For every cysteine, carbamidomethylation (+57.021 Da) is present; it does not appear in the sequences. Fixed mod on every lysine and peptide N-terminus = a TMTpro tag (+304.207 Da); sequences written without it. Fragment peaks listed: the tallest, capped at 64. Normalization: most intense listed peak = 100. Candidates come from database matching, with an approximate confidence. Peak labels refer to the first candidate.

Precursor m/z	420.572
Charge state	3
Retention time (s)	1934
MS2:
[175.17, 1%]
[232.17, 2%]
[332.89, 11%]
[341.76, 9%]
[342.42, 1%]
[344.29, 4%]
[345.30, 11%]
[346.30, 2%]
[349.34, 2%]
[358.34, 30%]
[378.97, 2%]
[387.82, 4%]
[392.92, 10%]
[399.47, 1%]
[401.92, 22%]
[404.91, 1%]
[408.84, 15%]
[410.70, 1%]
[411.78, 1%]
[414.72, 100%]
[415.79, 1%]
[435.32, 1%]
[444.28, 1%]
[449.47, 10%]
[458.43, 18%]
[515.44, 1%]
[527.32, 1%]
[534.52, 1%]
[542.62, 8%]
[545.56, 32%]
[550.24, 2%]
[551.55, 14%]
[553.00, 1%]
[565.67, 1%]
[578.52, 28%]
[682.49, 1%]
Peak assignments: y2 (232.17), y6-H2O 2+ (332.89), y6 2+ (341.76), y3 (345.30), b4-H2O 2+ (349.34), b4 2+ (358.34), b5-H2O 2+ (392.92), b5 2+ (401.92), precursor-H2O 3+ (414.72), b2 (449.47), y4 or b6 2+ (458.43), y5 (545.56), b3 (578.52)
Top hit: SGEHSIIGR (confidence 99%)
Calculated monoisotopic mass: 1258.6954 Da
Share of listed intensity explained: 81%
Bonds covered: 6 of 8
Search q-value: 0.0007
From protein: Superoxide dismutase [Cu-Zn] (Sod1, P08228)
Cleavage: one end was not made by the enzyme

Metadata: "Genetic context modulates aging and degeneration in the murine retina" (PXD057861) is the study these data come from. Species: Mus musculus. The sample: material: retina; mixed conditions: nine mouse strains at 4, 12 and 18 months, both sexes, plus pooled carrier channel. Protein digestion was performed with trypsin. Fragment spectra were generated by CID and measured on Orbitrap Eclipse. The fragment scans are low resolution (about ±0.5 m/z).